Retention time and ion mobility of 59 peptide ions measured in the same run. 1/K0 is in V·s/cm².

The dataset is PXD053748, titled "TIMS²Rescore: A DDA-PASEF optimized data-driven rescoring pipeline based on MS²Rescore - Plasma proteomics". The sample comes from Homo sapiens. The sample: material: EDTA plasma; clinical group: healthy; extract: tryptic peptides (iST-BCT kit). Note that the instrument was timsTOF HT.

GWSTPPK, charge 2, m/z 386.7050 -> 1/K0 0.739, RT 13.5 min
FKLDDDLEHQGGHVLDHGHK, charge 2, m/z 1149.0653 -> 1/K0 1.231, RT 18.3 min
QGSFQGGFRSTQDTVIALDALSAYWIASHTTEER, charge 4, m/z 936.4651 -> 1/K0 1.138, RT 32.6 min
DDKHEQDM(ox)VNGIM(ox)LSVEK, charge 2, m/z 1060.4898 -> 1/K0 1.158, RT 20.1 min
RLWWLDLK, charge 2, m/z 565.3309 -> 1/K0 0.910, RT 31.0 min
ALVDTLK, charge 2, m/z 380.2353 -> 1/K0 0.732, RT 19.1 min
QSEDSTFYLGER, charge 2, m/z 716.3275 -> 1/K0 0.957, RT 21.6 min
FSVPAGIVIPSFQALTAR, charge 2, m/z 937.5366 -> 1/K0 1.143, RT 33.0 min
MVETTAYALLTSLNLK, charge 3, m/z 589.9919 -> 1/K0 0.889, RT 32.7 min
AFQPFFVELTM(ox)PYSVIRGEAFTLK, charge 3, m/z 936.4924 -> 1/K0 1.029, RT 33.1 min
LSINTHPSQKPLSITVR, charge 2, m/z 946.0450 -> 1/K0 1.173, RT 21.0 min
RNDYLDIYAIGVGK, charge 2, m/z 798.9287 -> 1/K0 1.064, RT 27.8 min
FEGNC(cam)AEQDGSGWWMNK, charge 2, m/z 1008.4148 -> 1/K0 1.113, RT 25.0 min
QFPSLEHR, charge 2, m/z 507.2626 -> 1/K0 0.833, RT 17.3 min
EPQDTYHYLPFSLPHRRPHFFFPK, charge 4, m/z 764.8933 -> 1/K0 0.984, RT 27.4 min
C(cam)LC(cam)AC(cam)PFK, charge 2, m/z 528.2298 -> 1/K0 0.848, RT 19.3 min
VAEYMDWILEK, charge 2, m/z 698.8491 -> 1/K0 0.995, RT 31.5 min
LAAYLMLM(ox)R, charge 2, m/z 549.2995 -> 1/K0 0.887, RT 26.8 min
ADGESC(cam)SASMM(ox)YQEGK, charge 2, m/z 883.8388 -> 1/K0 1.010, RT 13.0 min
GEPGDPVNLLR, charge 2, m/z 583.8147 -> 1/K0 0.873, RT 24.7 min
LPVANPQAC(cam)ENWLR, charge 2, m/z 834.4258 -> 1/K0 1.049, RT 26.2 min
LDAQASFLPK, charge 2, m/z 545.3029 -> 1/K0 0.868, RT 23.8 min
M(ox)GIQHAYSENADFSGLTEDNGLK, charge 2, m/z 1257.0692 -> 1/K0 1.259, RT 23.4 min
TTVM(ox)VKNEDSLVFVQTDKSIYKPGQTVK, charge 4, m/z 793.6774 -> 1/K0 1.020, RT 23.1 min
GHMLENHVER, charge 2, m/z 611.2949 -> 1/K0 0.898, RT 9.8 min
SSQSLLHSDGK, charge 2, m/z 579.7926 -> 1/K0 0.892, RT 11.3 min
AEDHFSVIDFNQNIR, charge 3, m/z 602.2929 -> 1/K0 0.835, RT 26.5 min
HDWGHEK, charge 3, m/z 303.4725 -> 1/K0 0.639, RT 7.0 min
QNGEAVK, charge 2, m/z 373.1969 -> 1/K0 0.735, RT 3.2 min
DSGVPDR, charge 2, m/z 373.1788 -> 1/K0 0.702, RT 8.7 min
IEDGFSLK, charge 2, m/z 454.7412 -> 1/K0 0.786, RT 21.2 min
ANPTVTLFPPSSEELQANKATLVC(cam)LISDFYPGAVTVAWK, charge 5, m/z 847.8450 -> 1/K0 1.018, RT 31.0 min
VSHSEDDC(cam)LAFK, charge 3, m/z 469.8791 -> 1/K0 0.752, RT 16.5 min
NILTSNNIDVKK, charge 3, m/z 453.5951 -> 1/K0 0.750, RT 18.4 min
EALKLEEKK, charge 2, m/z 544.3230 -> 1/K0 0.871, RT 10.8 min
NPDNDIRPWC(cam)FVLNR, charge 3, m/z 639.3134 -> 1/K0 0.821, RT 29.6 min
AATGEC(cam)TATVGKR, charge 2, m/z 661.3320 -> 1/K0 0.949, RT 8.7 min
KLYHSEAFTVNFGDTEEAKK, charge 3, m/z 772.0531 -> 1/K0 1.005, RT 20.5 min
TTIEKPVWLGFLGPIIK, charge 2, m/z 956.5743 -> 1/K0 1.176, RT 32.8 min
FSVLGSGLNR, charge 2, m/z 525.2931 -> 1/K0 0.853, RT 24.1 min
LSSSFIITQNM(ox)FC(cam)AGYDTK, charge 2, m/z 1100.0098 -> 1/K0 1.209, RT 28.5 min
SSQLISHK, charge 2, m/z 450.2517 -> 1/K0 0.776, RT 10.6 min
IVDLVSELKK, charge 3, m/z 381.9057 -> 1/K0 0.708, RT 24.1 min
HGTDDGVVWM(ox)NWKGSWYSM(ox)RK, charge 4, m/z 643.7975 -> 1/K0 0.892, RT 23.7 min
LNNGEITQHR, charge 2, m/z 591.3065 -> 1/K0 0.901, RT 10.0 min
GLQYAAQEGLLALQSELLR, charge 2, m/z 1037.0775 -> 1/K0 1.231, RT 33.2 min
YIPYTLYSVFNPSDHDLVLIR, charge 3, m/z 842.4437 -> 1/K0 0.957, RT 32.6 min
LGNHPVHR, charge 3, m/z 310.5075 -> 1/K0 0.685, RT 6.7 min
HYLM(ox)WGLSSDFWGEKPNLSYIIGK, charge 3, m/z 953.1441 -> 1/K0 1.043, RT 31.9 min
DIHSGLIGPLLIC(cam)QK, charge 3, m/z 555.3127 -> 1/K0 0.857, RT 30.5 min
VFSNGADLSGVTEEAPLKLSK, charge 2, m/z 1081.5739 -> 1/K0 1.239, RT 26.9 min
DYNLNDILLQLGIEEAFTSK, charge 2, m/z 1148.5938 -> 1/K0 1.249, RT 33.8 min
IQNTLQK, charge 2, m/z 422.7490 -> 1/K0 0.748, RT 10.6 min
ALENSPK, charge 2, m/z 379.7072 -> 1/K0 0.756, RT 8.2 min
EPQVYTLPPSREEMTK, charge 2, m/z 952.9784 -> 1/K0 1.156, RT 20.2 min
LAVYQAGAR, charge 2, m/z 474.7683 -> 1/K0 0.793, RT 15.7 min
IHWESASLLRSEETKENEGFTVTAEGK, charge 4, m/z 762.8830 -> 1/K0 0.966, RT 23.8 min
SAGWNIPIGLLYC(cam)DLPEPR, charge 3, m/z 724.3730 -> 1/K0 0.912, RT 33.1 min
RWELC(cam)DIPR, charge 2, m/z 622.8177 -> 1/K0 0.939, RT 23.3 min